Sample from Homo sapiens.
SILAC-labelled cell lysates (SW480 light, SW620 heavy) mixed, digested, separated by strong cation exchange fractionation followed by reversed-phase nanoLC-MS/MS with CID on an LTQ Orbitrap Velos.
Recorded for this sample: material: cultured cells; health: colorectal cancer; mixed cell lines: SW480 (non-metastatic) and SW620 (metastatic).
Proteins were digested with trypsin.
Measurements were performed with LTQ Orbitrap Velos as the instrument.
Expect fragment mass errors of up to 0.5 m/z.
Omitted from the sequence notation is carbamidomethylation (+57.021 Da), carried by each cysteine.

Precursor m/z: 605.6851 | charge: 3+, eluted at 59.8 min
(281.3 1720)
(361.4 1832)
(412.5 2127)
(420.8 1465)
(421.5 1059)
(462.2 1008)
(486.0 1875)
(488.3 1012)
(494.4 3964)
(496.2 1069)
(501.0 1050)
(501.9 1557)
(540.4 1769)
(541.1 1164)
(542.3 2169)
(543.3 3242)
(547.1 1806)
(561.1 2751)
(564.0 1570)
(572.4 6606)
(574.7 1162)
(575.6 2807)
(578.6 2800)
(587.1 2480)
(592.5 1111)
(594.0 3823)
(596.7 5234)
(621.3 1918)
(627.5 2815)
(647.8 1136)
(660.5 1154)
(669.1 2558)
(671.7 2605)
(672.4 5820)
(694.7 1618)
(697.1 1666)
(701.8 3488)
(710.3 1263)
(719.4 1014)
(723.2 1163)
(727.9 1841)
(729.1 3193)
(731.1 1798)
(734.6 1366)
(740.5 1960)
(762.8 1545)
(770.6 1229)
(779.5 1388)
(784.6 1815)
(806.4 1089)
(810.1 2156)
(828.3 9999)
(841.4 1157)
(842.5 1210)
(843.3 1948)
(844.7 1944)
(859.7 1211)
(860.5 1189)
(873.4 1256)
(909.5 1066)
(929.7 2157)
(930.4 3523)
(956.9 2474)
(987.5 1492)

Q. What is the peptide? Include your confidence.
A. CRLLEGVKQALWLTK
Probability correct: 99%
Competing matches: none close

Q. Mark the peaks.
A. y3 = 361.4; y5 = 660.5; y7 = 859.7; y8 = 987.5; y8^2+ = 494.4; y10^2+ = 572.4; b4 = 543.3; b5 = 672.4; b10^2+ = 578.6; b12^2+ = 727.9; b13^2+ = 784.6; y14^2+ or b7 = 828.3

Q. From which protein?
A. Large ribosomal subunit protein mL37 (MRPL37, Q9BZE1), residues 111 to 125.

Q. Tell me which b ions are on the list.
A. b4, b5, b10, b12 and b13.